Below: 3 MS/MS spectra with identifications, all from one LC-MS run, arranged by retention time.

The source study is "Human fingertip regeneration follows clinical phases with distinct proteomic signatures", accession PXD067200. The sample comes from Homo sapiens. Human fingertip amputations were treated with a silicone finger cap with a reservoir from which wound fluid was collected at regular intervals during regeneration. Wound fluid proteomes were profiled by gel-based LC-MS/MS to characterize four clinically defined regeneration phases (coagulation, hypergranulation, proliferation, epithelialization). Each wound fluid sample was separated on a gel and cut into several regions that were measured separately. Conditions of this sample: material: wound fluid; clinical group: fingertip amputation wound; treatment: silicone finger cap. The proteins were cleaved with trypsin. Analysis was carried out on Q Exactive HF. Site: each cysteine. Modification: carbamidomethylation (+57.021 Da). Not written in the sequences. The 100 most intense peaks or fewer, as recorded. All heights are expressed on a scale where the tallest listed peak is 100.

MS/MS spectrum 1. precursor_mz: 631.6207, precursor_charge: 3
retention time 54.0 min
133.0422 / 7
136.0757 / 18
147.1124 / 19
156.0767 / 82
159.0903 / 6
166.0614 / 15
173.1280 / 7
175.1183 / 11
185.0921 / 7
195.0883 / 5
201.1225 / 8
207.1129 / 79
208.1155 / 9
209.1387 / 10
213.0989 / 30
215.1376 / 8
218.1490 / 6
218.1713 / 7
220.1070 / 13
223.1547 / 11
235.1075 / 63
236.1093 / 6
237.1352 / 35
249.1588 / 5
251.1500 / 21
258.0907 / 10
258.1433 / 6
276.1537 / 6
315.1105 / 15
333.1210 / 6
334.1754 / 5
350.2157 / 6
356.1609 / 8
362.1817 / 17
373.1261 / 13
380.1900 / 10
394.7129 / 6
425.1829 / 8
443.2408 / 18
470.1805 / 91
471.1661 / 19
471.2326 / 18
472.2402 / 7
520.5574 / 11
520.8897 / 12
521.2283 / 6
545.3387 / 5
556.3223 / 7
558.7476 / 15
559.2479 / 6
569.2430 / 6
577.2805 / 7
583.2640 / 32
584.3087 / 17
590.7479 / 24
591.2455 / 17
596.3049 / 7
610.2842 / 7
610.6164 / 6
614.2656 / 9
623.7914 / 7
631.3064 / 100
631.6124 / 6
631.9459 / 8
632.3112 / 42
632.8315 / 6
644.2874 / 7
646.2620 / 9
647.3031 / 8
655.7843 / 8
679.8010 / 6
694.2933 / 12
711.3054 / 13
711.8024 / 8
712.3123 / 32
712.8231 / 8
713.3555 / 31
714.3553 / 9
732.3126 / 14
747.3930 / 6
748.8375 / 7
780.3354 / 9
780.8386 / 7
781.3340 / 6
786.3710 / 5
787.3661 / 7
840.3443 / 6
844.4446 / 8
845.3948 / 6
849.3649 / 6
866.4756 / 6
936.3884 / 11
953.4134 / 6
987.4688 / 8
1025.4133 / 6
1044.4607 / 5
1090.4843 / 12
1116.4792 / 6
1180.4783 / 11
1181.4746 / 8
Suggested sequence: SFVHLEPM(+15.99)SHELPCGH (95%)
Molecular formula: C82H121N23O25S2
Protein match: Alpha-2-macroglobulin (A2M, P01023)
Stretches of unproven order: S1-F2, P7-M8
Ions assigned: 133.0422: imm C(cam), 156.0767: y1, 195.0883: y2-H2O, 207.1129: a2, 208.1155: a2 isotope, 209.1387: internal VH-CO, 213.0989: y2, 223.1547: internal HL-CO, 235.1075: b2, 236.1093: b2 isotope, 237.1352: internal VH, 251.1500: internal HL, 258.0907: internal PC, 315.1105: internal PCG, 334.1754: b3, 350.2157: internal VHL, 362.1817: internal HLE-H2O, 373.1261: y3, 380.1900: internal HLE, 425.1829: y7++, 443.2408: a4, 470.1805: y4, 471.2326: b4, 472.2402: b4 isotope, 520.5574: y13+++, 520.8897: y13+++ isotope, 521.2283: y13+++ 2nd isotope, 556.3223: a5, 558.7476: y10-CH4SO++, 559.2479: y10-CH4SO++ isotope, 583.2640: y5, 584.3087: b5, 590.7479: y10++, 591.2455: y10++ isotope, 610.2842: precursor-CH4SO+++, 610.6164: precursor-CH4SO+++ isotope, 631.6124: precursor+++, 631.9459: precursor+++ isotope, 646.2620: y11-H2O++, 655.7843: b11++, 694.2933: y6-H2O, 711.3054: internal PM(+15.99)SHEL, 712.3123: y6, 713.3555: b6, 714.3553: b6 isotope, 780.3354: y13++, 780.8386: y13++ isotope, 781.3340: y13++ 2nd isotope, 849.3649: y7, 936.3884: y8, 1044.4607: b9, 1116.4792: y10-CH4SO, 1180.4783: y10, 1181.4746: y10 isotope

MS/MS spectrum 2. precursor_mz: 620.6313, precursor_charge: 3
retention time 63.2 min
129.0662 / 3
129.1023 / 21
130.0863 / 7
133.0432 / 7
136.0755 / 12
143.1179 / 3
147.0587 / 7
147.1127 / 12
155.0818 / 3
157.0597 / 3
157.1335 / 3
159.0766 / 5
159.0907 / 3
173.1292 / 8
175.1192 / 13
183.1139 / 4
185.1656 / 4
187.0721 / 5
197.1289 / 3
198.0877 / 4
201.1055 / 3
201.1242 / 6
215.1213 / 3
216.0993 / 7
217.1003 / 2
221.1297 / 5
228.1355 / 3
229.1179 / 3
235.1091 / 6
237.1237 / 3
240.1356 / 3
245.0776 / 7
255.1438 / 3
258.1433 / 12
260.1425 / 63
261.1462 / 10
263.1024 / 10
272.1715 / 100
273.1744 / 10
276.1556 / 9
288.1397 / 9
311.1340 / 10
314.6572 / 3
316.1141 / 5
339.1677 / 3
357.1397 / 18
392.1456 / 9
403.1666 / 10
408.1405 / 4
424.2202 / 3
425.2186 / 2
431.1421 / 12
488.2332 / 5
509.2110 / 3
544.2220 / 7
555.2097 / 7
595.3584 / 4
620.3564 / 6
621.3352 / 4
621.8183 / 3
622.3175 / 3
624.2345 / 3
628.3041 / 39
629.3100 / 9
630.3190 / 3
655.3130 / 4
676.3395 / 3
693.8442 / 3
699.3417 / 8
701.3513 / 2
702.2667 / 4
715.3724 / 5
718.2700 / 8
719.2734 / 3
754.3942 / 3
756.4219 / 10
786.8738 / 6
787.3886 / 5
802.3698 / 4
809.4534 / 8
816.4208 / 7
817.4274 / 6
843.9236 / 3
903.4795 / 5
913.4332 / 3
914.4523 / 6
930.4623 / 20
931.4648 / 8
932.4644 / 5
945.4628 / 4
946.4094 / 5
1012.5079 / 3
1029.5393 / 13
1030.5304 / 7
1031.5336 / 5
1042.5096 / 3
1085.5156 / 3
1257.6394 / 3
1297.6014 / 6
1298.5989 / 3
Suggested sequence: (+43.01)-MLDAEDIVNTARPDEK (85%)
Molecular formula: C76H126N22O30S
Protein match: Alpha-actinin-4 (ACTN4, O43707)
Stretches of unproven order: M1-L2, A11-R12, P13-D14
Ions assigned: 129.1023: y1-H2O, 130.0863: y1-NH3, 147.0587: a1, 147.1127: y1, 258.1433: y2-H2O, 260.1425: a2, 261.1462: a2 isotope, 276.1556: y2, 288.1397: b2, 316.1141: internal DAE, 403.1666: b3, 431.1421: internal DAED, 488.2332: y4, 693.8442: y12++, 715.3724: y6, 718.2700: b6, 719.2734: b6 isotope, 786.8738: y14++, 816.4208: y7, 817.4274: y7 isotope, 913.4332: y8-NH3, 930.4623: y8, 931.4648: y8 isotope, 932.4644: y8 2nd isotope, 1012.5079: y9-NH3, 1029.5393: y9, 1257.6394: y11

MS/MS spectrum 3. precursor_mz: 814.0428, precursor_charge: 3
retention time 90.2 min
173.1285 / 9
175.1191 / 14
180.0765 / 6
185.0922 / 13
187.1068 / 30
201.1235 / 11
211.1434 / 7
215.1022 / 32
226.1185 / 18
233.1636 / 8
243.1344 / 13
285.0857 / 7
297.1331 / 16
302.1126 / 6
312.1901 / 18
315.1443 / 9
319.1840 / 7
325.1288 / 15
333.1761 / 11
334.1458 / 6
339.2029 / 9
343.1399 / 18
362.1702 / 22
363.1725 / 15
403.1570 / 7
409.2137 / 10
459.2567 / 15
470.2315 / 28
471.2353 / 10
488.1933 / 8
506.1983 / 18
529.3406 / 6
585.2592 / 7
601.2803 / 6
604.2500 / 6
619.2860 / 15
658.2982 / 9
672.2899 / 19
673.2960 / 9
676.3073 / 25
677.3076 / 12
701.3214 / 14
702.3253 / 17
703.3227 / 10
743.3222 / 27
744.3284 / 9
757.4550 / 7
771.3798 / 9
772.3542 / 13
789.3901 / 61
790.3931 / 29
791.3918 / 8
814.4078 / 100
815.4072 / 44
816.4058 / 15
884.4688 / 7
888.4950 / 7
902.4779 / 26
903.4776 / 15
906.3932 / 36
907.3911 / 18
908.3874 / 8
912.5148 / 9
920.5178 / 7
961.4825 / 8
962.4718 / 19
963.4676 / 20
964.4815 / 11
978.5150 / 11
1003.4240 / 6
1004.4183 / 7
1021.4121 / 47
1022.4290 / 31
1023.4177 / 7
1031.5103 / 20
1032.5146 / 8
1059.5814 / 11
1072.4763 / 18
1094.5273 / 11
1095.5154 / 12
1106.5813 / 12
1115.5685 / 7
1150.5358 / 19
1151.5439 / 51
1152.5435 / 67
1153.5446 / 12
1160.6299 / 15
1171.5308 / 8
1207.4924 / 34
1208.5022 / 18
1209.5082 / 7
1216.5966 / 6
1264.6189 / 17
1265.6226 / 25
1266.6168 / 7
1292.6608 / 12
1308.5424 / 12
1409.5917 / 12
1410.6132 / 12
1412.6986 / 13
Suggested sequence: (+42.01)-HYYIGIIETTWDYASDHGEK (85%)
Molecular formula: C112H154N26O36
Protein match: Ceruloplasmin (CP, P00450)
Stretches of unproven order: G18-K20
Ions assigned: 180.0765: b1, 315.1443: a2, 325.1288: b2-H2O, 333.1761: y3, 343.1399: b2, 403.1570: internal TWD, 470.2315: y4, 471.2353: y4 isotope, 488.1933: b3-H2O, 506.1983: b3, 585.2592: y5, 601.2803: b4-H2O, 604.2500: y10++, 619.2860: b4, 658.2982: b5-H2O, 672.2899: y6, 673.2960: y6 isotope, 676.3073: b5, 677.3076: b5 isotope, 743.3222: y7, 744.3284: y7 isotope, 771.3798: b6-H2O, 789.3901: b6, 790.3931: b6 isotope, 791.3918: b6 2nd isotope, 884.4688: b7-H2O, 902.4779: b7, 903.4776: b7 isotope, 906.3932: y8, 907.3911: y8 isotope, 908.3874: y8 2nd isotope, 1003.4240: y9-H2O, 1004.4183: y9-H2O isotope, 1021.4121: y9, 1031.5103: b8, 1032.5146: b8 isotope, 1207.4924: y10, 1208.5022: y10 isotope, 1209.5082: y10 2nd isotope, 1308.5424: y11, 1409.5917: y12